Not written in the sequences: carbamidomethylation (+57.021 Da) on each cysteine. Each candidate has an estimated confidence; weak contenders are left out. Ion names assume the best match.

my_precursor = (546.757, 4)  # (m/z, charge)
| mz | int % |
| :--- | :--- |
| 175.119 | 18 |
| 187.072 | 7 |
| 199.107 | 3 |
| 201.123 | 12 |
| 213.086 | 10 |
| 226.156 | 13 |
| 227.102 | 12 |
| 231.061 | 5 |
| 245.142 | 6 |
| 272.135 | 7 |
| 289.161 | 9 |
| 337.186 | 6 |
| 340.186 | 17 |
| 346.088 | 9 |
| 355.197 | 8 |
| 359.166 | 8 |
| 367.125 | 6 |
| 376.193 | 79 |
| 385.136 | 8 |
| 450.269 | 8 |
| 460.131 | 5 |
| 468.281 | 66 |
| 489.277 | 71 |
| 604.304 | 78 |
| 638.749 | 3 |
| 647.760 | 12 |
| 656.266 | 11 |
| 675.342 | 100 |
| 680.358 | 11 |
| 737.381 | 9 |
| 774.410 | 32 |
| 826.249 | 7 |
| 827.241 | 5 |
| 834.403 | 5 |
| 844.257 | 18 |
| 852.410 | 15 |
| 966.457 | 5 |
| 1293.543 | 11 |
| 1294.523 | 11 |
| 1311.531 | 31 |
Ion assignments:
  175.12 y1 +R
  289.16 y2 +N
  376.19 y3 +S
  489.28 y4 +I
  245.14 y4 2+
  604.30 y5 +D
  675.34 y6 +A
  774.41 y7 +V
  226.16 b2 +KP
  355.20 b3 +E
  468.28 b4 +L
  680.36 b6 +PD
  737.38 b7 +G
  852.41 b8 +D
  966.46 b9 +N
  1311.53 b12 +DDD
  656.27 b12 2+
  272.14 y2-NH3
  359.17 y3-NH3
  337.19 b3-H2O
  450.27 b4-H2O
  834.40 b8-H2O
  647.76 b12-NH3 2+
  187.07 internal AD
  199.11 internal PE-CO
  201.12 internal IS
  213.09 internal PD
  227.10 internal PE
  231.06 internal DD
  340.19 internal PEL
  346.09 internal DDD
  385.14 internal PDGD
  460.13 internal DNDD
Putative IDs:
#1 KPELPDGDNDDDVVADISNR (confidence 99%)
Modified residues: none
Elemental formula: C89H142N26O38
Calculated mass: 2182.9978 Da
Share of listed intensity explained: 92%
Backbone bonds with an ion: 15 of 19
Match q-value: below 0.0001
Protein: Scinderin (Scin, Q60604)
Residues: 227-246
Species: Mus musculus
Precursor neutral mass: 2182.999 Da
Stretches of unproven order: K1-P2, P5-D6

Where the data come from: Derived from Mus musculus. Cleavage enzyme: trypsin. Acquisition instrument: Q Exactive Plus.